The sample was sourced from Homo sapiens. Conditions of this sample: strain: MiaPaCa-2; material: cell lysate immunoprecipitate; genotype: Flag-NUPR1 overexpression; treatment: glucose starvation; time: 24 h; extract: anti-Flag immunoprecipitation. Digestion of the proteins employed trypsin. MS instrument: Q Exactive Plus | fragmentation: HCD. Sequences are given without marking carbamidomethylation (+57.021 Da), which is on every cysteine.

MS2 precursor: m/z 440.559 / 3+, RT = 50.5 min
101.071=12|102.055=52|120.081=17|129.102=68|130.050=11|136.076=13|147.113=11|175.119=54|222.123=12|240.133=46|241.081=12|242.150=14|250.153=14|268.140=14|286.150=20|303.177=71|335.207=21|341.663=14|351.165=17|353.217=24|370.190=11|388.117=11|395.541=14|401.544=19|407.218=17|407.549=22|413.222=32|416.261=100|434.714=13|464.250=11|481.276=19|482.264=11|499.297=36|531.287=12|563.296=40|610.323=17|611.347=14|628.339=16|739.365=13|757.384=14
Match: EKLQEEM(+15.99)LQR
Conf.: 99%
Elemental formula: C54H94N16O20S | Calculated monoisotopic mass: 1318.6551 Da | Matched intensity: 58% | Observed mass: 1318.655 Da
Fragment annotation:
175.119 y1
303.177 y2
416.261 y3
563.296 y4
286.150 y2-17
499.297 y4-64
628.339 y5-64
757.384 y6-64
240.133 b2-18
353.217 b3-18
481.276 b4-18
482.264 b4-17
610.323 b5-18
739.365 b6-18
102.055 a1
242.150 LQ internal
101.071 imm(Q)